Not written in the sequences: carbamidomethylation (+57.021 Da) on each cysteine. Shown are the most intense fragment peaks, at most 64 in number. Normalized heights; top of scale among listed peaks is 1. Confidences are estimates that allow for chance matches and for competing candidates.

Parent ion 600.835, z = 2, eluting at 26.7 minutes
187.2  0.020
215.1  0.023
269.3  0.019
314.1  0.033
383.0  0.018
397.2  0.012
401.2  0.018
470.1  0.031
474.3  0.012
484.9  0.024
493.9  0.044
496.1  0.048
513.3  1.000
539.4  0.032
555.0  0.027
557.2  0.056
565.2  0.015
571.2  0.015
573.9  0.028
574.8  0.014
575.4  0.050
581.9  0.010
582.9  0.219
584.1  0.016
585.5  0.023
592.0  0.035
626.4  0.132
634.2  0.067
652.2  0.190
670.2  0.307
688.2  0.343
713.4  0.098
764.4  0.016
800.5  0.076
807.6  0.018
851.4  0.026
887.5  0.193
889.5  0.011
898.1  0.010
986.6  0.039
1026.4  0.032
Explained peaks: 187.2 a2, 215.1 b2, 314.1 b3, 401.2 b4, 470.1 b5-H2O, 484.9 y9-H2O^2, 493.9 y9^2, 513.3 y4, 557.2 b6-H2O, 575.4 b6, 592.0 precursor-H2O^2, 626.4 y5, 670.2 b7-H2O, 688.2 b7, 713.4 y6, 800.5 y7, 887.5 y8, 986.6 y9, 1026.4 b10
Best candidate: DVVSSSIPLQR
How sure: very strong, 99%
Modified residues: none
Elemental formula: C51H89N15O18
Explained intensity: 75%
Bonds covered: 7 of 10
Source protein: Replication protein A subunit (Tb11.01.0870, Q384B5)
Observed mass: 1199.655 Da

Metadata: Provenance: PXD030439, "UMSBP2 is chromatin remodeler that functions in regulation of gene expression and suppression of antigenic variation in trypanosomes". Sample origin: Trypanosoma brucei. Cell lysate passed over TbUMSBP2 affinity column; high-salt eluates separated by SDS-PAGE, bands excised and trypsin-digested; peptides analysed by LC-MS/MS on LTQ Orbitrap. Sample conditions: material: cell lysate; treatment: affinity pull-down with TbUMSBP2 bait; extract: high-salt eluate, SDS-PAGE gel band, tryptic digest. The digestion used trypsin. Measured on LTQ Orbitrap (CID). Low-resolution MS/MS; allow 0.5 m/z on fragment masses.